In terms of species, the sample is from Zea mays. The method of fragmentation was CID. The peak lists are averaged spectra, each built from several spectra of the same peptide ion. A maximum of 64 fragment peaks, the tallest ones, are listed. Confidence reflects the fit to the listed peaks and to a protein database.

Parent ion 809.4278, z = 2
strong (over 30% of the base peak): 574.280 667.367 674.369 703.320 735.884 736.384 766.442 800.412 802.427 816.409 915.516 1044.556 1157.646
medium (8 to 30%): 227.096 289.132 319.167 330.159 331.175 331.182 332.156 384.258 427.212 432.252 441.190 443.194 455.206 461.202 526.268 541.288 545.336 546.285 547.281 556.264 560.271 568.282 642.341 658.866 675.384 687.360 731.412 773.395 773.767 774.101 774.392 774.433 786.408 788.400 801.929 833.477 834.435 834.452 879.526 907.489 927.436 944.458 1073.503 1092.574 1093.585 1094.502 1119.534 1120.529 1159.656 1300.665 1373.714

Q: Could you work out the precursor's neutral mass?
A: Result 1616.841 Da; calc: (m/z − 1.00728) × 2.

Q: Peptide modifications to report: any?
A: No, none.

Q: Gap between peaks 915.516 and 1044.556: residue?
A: Here the gap is 129.040, a match for glutamate (E) with its residue mass of 129.043.

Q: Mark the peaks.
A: {"y3+ +GSR": 319.17, "y4+ +I": 432.25, "y5+ +L": 545.34, "y6+ +E": 674.37, "y7+ +Q": 802.43, "y8+ +L": 915.52, "y9+ +E": 1044.56, "y10+ +L": 1157.65, "y12+ +SE": 1373.71, "y12++": 687.36, "y13++ +P": 735.88, "b3+ +FPS": 332.16, "b4+ +E": 461.20, "b5+ +L": 574.28, "b6+ +E": 703.32, "b7+ +L": 816.41, "b8+ +Q": 944.46, "b9+ +E": 1073.50, "b4-H2O+": 443.19, "b5-H2O+": 556.26, "b8-NH3+": 927.44, "a5+": 546.29, "a7+": 788.40, "prec-H2O++": 800.41, "internal SEL": 330.16, "internal PSEL": 427.21, "y13++ iso1": 736.38}

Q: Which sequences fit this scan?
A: FPSELELQELIGSR, almost certain